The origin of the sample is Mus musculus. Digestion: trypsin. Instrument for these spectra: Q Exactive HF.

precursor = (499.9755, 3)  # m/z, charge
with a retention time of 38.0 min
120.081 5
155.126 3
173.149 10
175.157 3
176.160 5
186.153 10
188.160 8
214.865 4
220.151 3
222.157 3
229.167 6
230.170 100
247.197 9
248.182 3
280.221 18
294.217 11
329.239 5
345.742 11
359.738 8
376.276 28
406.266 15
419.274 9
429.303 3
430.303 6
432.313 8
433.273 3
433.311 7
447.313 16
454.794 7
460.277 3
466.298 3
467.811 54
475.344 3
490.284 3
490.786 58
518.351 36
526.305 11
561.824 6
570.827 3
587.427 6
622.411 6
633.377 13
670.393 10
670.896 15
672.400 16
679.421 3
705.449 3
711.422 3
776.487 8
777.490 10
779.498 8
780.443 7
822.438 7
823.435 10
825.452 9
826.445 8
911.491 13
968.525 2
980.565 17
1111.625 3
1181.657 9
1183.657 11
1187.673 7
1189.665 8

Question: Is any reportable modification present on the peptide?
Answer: Yes, namely a TMT 6/10/11-plex tag on the N-terminus, a TMT 6/10/11-plex tag on K1 and a TMT 6/10/11-plex tag on K7.

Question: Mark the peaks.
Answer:
376.276 y1 +K(tmt)
447.313 y2 +A
518.351 y3 +A
633.377 y4 +D
780.443 y5 +F
911.491 y6 +M
587.427 b1 +(tmt)-K(tmt)
294.217 b1^2+
359.738 b2^2+ +M
433.273 b3^2+ +F
980.565 b4 +D
490.786 b4^2+
526.305 b5^2+ +A
561.824 b6^2+ +A
429.303 y2-H2O
120.081 F immonium
230.170 cleaved tag

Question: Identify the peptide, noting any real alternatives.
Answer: (tmt)-K(tmt)MFDAAK(tmt)
How sure: secure, 99%

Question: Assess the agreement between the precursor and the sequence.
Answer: The theoretical m/z is 499.9737, which gives an error of +3.5 ppm.

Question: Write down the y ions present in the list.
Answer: y1, y2, y3, y4, y5 and y6.

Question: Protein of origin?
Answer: Troponin I, slow skeletal muscle (Tnni1, Q9WUZ5), residues 176 to 182.